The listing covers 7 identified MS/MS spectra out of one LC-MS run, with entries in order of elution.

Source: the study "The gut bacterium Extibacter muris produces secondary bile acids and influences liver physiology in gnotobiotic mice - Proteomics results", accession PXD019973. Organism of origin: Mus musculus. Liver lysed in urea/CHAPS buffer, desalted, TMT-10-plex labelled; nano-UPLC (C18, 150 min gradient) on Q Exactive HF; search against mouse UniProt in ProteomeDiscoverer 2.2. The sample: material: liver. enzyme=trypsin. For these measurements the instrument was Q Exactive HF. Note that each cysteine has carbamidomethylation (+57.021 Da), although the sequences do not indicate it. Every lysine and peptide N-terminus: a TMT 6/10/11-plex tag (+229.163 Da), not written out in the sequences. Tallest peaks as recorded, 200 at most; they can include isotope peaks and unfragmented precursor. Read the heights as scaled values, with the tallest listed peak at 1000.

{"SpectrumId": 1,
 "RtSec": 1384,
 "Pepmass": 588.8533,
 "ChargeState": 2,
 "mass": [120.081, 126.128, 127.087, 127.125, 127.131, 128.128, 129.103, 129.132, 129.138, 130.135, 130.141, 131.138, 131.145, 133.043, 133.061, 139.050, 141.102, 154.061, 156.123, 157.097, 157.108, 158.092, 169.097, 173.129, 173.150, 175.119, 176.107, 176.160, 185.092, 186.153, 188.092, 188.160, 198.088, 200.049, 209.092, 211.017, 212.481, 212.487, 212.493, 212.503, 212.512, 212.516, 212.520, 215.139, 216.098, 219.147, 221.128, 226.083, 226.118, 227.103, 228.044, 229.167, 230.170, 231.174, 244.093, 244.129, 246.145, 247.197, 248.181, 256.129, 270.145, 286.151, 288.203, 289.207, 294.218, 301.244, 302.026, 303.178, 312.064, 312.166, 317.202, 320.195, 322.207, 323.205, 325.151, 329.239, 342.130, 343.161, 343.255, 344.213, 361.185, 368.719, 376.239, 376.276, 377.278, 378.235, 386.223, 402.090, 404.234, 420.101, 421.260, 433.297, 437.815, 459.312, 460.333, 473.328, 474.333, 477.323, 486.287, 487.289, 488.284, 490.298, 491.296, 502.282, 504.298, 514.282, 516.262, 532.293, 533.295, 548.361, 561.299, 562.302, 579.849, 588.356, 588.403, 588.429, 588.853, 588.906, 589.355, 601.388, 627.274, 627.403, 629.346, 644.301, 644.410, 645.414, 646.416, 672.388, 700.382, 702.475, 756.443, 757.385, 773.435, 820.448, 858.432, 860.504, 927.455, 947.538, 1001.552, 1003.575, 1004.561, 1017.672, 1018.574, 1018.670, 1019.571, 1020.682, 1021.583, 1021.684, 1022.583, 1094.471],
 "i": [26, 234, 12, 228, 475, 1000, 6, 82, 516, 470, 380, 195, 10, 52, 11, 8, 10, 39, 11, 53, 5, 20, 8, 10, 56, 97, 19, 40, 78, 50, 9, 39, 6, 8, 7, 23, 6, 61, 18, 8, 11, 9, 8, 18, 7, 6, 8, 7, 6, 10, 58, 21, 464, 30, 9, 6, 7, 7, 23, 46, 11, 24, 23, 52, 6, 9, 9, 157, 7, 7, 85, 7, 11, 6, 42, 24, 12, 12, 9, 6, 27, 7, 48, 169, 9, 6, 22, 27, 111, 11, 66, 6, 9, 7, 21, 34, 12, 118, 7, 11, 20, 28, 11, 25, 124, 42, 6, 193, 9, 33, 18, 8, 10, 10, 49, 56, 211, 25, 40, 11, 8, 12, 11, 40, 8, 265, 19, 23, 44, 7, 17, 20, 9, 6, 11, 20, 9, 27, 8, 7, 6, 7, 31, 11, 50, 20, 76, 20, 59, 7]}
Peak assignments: 376.276 y1, 477.323 y2, 548.361 y3, 645.414 y4, 860.504 y6, 317.202 b1, 404.234 b2, 532.293 b3, 629.346 b4, 700.382 b5, 459.312 y2-H2O, 627.403 y4-H2O, 756.443 y5-NH3, 378.235 y5-H2O²⁺, 386.223 b2-H2O, 514.282 b3-H2O, 289.207 a1, 376.239 a2, 504.298 a3, 672.388 a5, 579.849 prec-H2O²⁺, 588.853 prec²⁺, 270.145 internal-PAT, 230.170 whole tag, 126.128 tag reporter, 127.125 tag reporter, 127.131 tag reporter, 128.128 tag reporter, 129.132 tag reporter, 129.138 tag reporter, 130.135 tag reporter, 130.141 tag reporter, 131.138 tag reporter, 131.145 tag reporter, 231.174 whole tag M+1, 377.278 y1 M+1, 533.295 b3 M+1, 589.355 prec²⁺ M+1, 646.416 y4 M+1
Top hit: SSQPATK (confidence 0.99)
Calculated monoisotopic mass: 1175.6916 Da | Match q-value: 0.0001

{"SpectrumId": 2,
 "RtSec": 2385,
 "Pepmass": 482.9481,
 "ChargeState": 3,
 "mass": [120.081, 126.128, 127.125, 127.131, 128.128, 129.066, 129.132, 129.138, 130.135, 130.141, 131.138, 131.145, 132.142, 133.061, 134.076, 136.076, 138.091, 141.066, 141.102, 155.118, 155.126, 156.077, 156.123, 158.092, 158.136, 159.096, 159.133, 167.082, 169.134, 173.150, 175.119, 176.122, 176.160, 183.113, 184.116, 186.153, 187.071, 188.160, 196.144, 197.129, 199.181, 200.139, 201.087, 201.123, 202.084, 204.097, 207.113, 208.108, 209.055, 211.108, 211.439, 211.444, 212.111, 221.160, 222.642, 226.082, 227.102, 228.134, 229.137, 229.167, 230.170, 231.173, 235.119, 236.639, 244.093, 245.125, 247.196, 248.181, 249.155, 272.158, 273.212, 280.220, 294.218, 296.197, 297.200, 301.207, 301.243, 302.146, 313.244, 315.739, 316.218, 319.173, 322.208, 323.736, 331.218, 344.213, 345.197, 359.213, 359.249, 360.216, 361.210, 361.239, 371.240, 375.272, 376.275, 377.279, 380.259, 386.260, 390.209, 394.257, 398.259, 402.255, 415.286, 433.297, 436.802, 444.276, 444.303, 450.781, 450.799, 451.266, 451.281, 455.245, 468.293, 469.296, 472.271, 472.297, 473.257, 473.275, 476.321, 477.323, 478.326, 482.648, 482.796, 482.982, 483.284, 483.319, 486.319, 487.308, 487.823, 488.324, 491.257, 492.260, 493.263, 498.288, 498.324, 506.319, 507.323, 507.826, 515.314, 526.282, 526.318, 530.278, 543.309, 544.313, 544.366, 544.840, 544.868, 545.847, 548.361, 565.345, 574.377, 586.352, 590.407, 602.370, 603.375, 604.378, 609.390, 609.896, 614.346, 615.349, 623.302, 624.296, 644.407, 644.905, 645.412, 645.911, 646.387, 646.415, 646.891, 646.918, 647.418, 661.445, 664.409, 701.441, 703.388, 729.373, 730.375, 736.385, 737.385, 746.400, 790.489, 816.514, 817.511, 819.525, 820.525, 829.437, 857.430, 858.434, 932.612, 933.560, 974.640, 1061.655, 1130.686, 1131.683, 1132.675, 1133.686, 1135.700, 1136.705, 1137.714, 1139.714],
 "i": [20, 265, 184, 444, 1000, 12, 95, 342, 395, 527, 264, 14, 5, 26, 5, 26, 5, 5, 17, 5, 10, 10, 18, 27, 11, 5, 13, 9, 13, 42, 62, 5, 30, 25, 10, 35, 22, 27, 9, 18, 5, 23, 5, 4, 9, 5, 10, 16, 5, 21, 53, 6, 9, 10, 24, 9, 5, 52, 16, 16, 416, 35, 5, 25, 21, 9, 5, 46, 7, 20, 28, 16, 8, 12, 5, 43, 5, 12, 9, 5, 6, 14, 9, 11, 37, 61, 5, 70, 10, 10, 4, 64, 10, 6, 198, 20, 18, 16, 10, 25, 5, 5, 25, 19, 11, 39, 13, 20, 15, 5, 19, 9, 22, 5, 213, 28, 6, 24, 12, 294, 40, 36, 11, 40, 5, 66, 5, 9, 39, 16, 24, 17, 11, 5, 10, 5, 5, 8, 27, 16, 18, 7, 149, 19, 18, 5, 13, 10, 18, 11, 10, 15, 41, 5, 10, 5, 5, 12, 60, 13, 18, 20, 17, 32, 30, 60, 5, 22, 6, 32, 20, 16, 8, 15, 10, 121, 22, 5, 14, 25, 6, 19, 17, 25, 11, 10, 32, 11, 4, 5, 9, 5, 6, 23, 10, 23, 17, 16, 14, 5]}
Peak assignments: 376.275 y1, 477.323 y2, 590.407 y3, 344.213 b1, 472.271 b2, 543.309 b3, 614.346 b4, 729.373 b5, 857.430 b6, 359.249 y1-NH3, 701.441 y4-NH3, 455.245 b2-NH3, 526.282 b3-NH3, 316.218 a1, 444.276 a2, 515.314 a3, 586.352 a4, 829.437 a6, 230.170 whole tag, 126.128 tag reporter, 127.125 tag reporter, 127.131 tag reporter, 128.128 tag reporter, 129.132 tag reporter, 129.138 tag reporter, 130.135 tag reporter, 130.141 tag reporter, 131.138 tag reporter, 131.145 tag reporter, 132.142 tag reporter M+1, 231.173 whole tag M+1, 377.279 y1 M+1, 473.275 b2 M+1, 478.326 y2 M+1, 544.313 b3 M+1, 615.349 b4 M+1, 730.375 b5 M+1, 858.434 b6 M+1
Top hit: NQAADQITK (confidence 0.99)
Calculated monoisotopic mass: 1445.8244 Da | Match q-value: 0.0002

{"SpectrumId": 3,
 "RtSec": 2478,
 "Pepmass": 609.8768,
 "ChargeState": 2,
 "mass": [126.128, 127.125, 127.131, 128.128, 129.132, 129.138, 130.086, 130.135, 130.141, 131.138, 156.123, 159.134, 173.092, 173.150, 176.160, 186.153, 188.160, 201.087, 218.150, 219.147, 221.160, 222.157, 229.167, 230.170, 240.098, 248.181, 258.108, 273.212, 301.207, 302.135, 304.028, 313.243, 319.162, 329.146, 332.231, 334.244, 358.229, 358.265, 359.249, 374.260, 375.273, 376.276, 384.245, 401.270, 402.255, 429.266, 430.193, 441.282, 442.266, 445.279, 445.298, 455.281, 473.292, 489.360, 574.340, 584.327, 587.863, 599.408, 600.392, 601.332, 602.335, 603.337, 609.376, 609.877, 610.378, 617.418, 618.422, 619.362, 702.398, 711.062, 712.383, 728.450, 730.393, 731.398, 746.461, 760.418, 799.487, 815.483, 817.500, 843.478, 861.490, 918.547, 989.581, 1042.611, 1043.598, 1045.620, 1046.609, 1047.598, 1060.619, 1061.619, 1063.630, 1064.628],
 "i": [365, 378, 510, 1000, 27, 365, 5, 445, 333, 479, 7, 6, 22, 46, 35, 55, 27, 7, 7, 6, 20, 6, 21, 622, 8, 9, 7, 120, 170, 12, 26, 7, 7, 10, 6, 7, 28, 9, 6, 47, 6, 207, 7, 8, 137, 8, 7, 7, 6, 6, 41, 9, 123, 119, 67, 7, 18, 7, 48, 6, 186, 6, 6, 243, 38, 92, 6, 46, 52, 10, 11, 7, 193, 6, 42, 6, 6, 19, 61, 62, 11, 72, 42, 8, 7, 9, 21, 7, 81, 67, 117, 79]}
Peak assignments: 376.276 y1, 489.360 y2, 617.418 y3, 746.461 y4, 817.500 y5, 918.547 y6, 301.207 b1, 402.255 b2, 473.292 b3, 602.335 b4, 730.393 b5, 843.478 b6, 358.265 y1-H2O, 359.249 y1-NH3, 599.408 y3-H2O, 600.392 y3-NH3, 728.450 y4-H2O, 799.487 y5-H2O, 384.245 b2-H2O, 455.281 b3-H2O, 584.327 b4-H2O, 712.383 b5-H2O, 273.212 a1, 374.260 a2, 445.298 a3, 574.340 a4, 702.398 a5, 815.483 a6, 609.877 prec²⁺, 173.092 internal-TA, 201.087 internal-AE, 240.098 internal-EQ-H2O, 258.108 internal-EQ, 302.135 internal-TAE, 329.146 internal-AEQ, 430.193 internal-TAEQ, 230.170 whole tag, 126.128 tag reporter, 127.125 tag reporter, 127.131 tag reporter, 128.128 tag reporter, 129.132 tag reporter, 129.138 tag reporter, 130.135 tag reporter, 130.141 tag reporter, 131.138 tag reporter, 603.337 b4 M+1, 610.378 prec²⁺ M+1, 618.422 y3 M+1, 731.398 b5 M+1
Top hit: ATAEQLK (confidence 0.99)
Calculated monoisotopic mass: 1217.7385 Da | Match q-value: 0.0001

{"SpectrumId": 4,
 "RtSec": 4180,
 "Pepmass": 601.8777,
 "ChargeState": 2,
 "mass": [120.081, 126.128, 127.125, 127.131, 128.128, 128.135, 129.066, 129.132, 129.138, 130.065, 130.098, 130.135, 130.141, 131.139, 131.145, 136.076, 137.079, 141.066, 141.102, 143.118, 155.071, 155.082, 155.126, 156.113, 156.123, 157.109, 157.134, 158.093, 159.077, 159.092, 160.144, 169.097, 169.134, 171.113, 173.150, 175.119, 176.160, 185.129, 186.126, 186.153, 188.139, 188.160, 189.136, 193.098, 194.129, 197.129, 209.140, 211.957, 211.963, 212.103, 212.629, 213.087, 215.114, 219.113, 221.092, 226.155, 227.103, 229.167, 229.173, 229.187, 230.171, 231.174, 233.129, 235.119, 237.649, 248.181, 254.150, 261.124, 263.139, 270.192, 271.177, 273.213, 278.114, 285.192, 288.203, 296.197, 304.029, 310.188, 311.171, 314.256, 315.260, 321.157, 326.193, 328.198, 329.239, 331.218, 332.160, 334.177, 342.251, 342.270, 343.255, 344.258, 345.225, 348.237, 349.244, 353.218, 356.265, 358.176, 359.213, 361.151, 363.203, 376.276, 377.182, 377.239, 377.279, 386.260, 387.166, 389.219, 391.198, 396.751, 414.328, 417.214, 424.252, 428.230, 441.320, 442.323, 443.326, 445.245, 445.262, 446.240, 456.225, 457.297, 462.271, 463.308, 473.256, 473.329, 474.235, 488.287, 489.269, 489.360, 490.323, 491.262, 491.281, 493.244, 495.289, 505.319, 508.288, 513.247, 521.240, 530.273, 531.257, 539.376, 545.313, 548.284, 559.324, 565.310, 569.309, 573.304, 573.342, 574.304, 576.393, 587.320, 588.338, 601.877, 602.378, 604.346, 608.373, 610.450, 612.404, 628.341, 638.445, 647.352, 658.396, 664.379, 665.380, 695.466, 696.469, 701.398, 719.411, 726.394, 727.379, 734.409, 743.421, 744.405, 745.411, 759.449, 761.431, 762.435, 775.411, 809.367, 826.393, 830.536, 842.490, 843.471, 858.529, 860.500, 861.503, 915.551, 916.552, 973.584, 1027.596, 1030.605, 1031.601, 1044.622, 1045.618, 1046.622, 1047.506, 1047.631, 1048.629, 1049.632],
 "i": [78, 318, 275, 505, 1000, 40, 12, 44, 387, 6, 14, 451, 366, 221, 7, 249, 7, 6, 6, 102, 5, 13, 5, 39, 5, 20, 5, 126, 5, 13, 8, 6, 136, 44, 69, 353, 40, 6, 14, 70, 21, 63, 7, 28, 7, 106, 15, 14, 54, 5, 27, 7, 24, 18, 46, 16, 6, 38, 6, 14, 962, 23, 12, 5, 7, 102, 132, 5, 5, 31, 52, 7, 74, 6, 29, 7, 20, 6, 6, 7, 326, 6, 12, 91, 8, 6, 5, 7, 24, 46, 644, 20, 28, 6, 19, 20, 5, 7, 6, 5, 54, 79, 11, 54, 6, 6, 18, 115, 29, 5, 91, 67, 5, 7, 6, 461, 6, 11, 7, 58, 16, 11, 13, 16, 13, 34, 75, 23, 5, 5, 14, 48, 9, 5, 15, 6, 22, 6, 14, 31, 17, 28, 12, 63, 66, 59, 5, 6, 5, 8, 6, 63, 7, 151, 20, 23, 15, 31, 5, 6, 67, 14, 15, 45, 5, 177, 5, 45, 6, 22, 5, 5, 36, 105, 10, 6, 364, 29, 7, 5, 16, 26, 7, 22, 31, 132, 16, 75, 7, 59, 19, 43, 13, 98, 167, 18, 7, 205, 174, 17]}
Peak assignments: 175.119 y1, 288.203 y2, 345.225 y3, 508.288 y4, 565.310 y5, 664.379 y6, 761.431 y7, 860.500 y8, 343.255 b1, 442.323 b2, 539.376 b3, 638.445 b4, 695.466 b5, 858.529 b6, 915.551 b7, 157.109 y1-H2O, 158.093 y1-NH3, 270.192 y2-H2O, 271.177 y2-NH3, 328.198 y3-NH3, 491.262 y4-NH3, 548.284 y5-NH3, 647.352 y6-NH3, 744.405 y7-NH3, 843.471 y8-NH3, 315.260 a1, 414.328 a2, 610.450 a4, 830.536 a6, 601.877 prec²⁺, 143.118 internal-GI-CO, 169.134 internal-VP-CO, 171.113 internal-GI, 193.098 internal-GY-CO, 197.129 internal-VP, 221.092 internal-GY, 254.150 internal-PVG, 278.114 internal-GYG, 296.197 internal-VPV, 334.177 internal-YGI, 353.218 internal-VPVG, 377.182 internal-VGYG, 391.198 internal-GYGI, 417.214 internal-PVGY, 474.235 internal-PVGYG, 587.320 internal-PVGYGI, 136.076 imm(Y), 230.171 whole tag, 126.128 tag reporter, 127.125 tag reporter, 127.131 tag reporter, 128.128 tag reporter, 128.135 tag reporter, 129.132 tag reporter, 129.138 tag reporter, 130.135 tag reporter, 130.141 tag reporter, 131.139 tag reporter, 131.145 tag reporter, 137.079 imm(Y) M+1, 231.174 whole tag M+1, 344.258 b1 M+1, 443.326 b2 M+1, 602.378 prec²⁺ M+1, 665.380 y6 M+1, 696.469 b5 M+1, 745.411 y7-NH3 M+1, 762.435 y7 M+1, 861.503 y8 M+1, 916.552 b7 M+1
Top hit: LVPVGYGIR (confidence 0.99)
Calculated monoisotopic mass: 1201.7386 Da | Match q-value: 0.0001

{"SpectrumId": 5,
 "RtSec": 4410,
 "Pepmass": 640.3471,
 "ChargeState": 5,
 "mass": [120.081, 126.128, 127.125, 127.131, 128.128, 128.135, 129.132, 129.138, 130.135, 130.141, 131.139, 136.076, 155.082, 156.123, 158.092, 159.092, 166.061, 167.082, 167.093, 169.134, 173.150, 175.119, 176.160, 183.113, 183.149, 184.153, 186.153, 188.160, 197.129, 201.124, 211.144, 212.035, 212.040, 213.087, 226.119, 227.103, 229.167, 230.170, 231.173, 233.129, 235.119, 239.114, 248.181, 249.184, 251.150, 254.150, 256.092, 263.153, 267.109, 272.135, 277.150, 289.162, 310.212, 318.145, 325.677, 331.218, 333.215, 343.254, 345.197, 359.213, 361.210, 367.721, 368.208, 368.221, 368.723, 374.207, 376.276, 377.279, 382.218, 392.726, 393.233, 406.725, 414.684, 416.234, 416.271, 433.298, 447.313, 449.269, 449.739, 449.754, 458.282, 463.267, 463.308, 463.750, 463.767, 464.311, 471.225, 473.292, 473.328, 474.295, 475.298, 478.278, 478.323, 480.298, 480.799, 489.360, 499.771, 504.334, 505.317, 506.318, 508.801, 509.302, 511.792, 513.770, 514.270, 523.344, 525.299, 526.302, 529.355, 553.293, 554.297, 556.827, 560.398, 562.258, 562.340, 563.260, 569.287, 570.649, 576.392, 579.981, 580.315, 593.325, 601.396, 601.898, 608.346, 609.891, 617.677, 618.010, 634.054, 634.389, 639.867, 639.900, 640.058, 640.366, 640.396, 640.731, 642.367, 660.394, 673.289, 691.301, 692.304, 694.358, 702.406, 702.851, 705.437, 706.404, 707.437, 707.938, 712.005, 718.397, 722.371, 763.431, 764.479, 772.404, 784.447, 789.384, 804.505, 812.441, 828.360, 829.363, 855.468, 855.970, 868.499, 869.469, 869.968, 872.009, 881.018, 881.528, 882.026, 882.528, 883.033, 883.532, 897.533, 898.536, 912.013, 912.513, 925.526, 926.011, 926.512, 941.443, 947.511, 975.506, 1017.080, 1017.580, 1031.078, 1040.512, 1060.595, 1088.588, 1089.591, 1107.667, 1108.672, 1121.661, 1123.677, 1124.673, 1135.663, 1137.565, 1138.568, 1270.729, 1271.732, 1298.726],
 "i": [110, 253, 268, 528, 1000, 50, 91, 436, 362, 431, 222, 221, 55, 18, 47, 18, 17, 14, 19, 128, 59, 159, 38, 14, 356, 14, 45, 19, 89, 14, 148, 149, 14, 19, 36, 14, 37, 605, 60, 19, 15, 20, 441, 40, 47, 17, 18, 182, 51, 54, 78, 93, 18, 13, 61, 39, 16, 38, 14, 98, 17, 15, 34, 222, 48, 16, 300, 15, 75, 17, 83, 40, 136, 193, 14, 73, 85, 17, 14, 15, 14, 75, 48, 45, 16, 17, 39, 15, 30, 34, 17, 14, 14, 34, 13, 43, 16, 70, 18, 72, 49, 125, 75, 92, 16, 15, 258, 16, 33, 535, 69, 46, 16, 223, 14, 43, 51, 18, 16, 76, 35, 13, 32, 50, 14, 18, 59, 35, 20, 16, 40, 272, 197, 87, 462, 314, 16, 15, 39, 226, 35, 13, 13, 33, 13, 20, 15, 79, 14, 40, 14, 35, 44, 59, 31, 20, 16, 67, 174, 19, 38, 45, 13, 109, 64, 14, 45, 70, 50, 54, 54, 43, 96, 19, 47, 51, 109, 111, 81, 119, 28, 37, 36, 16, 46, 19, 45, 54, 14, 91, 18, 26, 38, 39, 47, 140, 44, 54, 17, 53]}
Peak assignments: 175.119 y1, 289.162 y2, 562.258 y5, 691.301 y6, 828.360 y7, 414.684 y7²⁺, 941.443 y8, 471.225 y8²⁺, 1040.512 y9, 1137.565 y10, 569.287 y10²⁺, 359.213 b1, 416.234 b2, 553.293 b3, 277.150 b3²⁺, 325.677 b4²⁺, 763.431 b5, 382.218 b5²⁺, 463.750 b6²⁺, 869.469 b13²⁺, 579.981 b13³⁺, 926.011 b14²⁺, 617.677 b14³⁺, 1031.078 b16²⁺, 158.092 y1-NH3, 272.135 y2-NH3, 673.289 y6-H2O, 331.218 a1, 525.299 a3, 310.212 internal-IPV, 318.145 internal-PGY, 374.207 internal-PIY, 136.076 imm(Y), 230.170 whole tag, 126.128 tag reporter, 127.125 tag reporter, 127.131 tag reporter, 128.128 tag reporter, 128.135 tag reporter, 129.132 tag reporter, 129.138 tag reporter, 130.135 tag reporter, 130.141 tag reporter, 131.139 tag reporter, 231.173 whole tag M+1, 526.302 a3 M+1, 554.297 b3 M+1, 563.260 y5 M+1, 580.315 b13³⁺ M+1, 618.010 b14³⁺ M+1, 692.304 y6 M+1, 829.363 y7 M+1, 869.968 b13²⁺ M+1, 926.512 b14²⁺ M+1, 1138.568 y10 M+1
Top hit: EGHPIYPQLRPGYIPIPVLHEGSENR (confidence 0.99)
Calculated monoisotopic mass: 3196.6985 Da | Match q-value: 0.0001

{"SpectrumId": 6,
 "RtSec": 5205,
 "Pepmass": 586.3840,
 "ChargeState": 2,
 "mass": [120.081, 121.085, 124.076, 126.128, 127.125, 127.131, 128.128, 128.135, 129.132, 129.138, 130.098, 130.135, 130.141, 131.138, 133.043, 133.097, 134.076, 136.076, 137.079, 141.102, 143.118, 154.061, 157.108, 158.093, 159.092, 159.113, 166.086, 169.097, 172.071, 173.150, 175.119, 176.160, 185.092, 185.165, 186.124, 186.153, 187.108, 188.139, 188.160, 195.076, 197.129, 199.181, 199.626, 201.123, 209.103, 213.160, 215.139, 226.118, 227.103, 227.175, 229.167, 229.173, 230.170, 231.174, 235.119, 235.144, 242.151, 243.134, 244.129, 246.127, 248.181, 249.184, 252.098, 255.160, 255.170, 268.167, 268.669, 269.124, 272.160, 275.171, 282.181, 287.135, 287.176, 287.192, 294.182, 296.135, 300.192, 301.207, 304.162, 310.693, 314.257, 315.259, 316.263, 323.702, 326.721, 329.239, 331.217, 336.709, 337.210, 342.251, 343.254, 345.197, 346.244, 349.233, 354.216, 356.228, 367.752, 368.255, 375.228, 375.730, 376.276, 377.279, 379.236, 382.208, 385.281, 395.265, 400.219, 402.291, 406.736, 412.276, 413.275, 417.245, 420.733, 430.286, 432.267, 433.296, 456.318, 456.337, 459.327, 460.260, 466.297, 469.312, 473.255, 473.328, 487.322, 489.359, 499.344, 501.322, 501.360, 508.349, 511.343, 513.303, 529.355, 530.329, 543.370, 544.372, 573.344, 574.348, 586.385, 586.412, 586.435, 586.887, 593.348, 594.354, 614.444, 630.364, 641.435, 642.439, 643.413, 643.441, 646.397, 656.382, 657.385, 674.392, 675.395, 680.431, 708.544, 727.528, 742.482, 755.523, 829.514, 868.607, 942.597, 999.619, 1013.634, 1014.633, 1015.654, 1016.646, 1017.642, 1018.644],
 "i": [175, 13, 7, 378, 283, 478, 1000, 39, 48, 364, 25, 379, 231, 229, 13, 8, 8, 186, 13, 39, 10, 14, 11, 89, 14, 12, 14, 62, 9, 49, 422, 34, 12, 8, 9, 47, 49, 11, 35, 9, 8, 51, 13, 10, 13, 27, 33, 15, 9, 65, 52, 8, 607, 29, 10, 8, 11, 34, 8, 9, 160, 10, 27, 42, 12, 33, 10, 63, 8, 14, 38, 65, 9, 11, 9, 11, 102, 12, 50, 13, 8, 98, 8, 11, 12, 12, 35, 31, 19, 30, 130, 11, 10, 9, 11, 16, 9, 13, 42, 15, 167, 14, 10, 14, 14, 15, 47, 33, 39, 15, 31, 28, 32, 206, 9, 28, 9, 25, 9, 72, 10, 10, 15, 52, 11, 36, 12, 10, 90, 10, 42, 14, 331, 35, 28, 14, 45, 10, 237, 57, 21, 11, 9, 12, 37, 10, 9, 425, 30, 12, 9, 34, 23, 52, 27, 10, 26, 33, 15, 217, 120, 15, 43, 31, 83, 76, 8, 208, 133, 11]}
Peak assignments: 175.119 y1, 304.162 y2, 417.245 y3, 530.329 y4, 643.413 y5, 742.482 y6, 829.514 y7, 343.254 b1, 430.286 b2, 529.355 b3, 642.439 b4, 755.523 b5, 868.607 b6, 157.108 y1-H2O, 158.093 y1-NH3, 287.135 y2-NH3, 400.219 y3-NH3, 513.303 y4-NH3, 412.276 b2-H2O, 511.343 b3-H2O, 315.259 a1, 402.291 a2, 501.360 a3, 614.444 a4, 727.528 a5, 586.385 prec²⁺, 159.113 internal-SV-CO, 169.097 internal-SV-H2O, 185.165 internal-VL-CO, 187.108 internal-SV, 199.181 internal-LL-CO, 213.160 internal-VL, 215.139 internal-LE-CO, 227.175 internal-LL, 243.134 internal-LE, 282.181 internal-SVL-H2O, 300.192 internal-SVL, 413.275 internal-SVLL, 230.170 whole tag, 126.128 tag reporter, 127.125 tag reporter, 127.131 tag reporter, 128.128 tag reporter, 128.135 tag reporter, 129.132 tag reporter, 129.138 tag reporter, 130.135 tag reporter, 130.141 tag reporter, 131.138 tag reporter, 231.174 whole tag M+1, 316.263 a1 M+1, 586.887 prec²⁺ M+1, 643.441 b4 M+1
Top hit: LSVLLLER (confidence 0.99)
Calculated monoisotopic mass: 1170.7539 Da | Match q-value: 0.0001

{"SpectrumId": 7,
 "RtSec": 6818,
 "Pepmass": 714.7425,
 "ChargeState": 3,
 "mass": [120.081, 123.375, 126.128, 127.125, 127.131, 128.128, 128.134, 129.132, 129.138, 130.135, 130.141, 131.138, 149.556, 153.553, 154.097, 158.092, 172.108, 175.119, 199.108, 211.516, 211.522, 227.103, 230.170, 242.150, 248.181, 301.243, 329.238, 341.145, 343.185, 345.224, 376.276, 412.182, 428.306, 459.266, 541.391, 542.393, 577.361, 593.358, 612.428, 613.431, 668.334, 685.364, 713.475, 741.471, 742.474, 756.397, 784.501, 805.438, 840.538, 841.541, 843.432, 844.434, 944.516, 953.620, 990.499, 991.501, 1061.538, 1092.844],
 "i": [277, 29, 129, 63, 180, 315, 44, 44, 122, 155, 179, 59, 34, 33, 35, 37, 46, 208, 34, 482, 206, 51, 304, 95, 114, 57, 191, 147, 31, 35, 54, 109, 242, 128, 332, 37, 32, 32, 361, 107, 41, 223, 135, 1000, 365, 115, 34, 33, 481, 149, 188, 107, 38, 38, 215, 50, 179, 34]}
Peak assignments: 175.119 y1, 345.224 y3, 459.266 y4, 685.364 y6, 343.185 y6²⁺, 756.397 y7, 843.432 y8, 990.499 y9, 1061.538 y10, 329.238 b1, 428.306 b2, 541.391 b3, 612.428 b4, 741.471 b5, 840.538 b6, 953.620 b7, 158.092 y1-NH3, 668.334 y6-NH3, 301.243 a1, 713.475 a5, 199.108 internal-PE-CO, 227.103 internal-PE, 242.150 internal-IQ, 341.145 internal-PEN, 412.182 internal-APEN, 120.081 imm(F), 230.170 whole tag, 126.128 tag reporter, 127.125 tag reporter, 127.131 tag reporter, 128.128 tag reporter, 128.134 tag reporter, 129.132 tag reporter, 129.138 tag reporter, 130.135 tag reporter, 130.141 tag reporter, 131.138 tag reporter, 542.393 b3 M+1, 613.431 b4 M+1, 742.474 b5 M+1, 841.541 b6 M+1, 844.434 y8 M+1, 991.501 y9 M+1
Top hit: VVLAEVIQAFSAPENAVR (confidence 0.99)
Calculated monoisotopic mass: 2141.2047 Da | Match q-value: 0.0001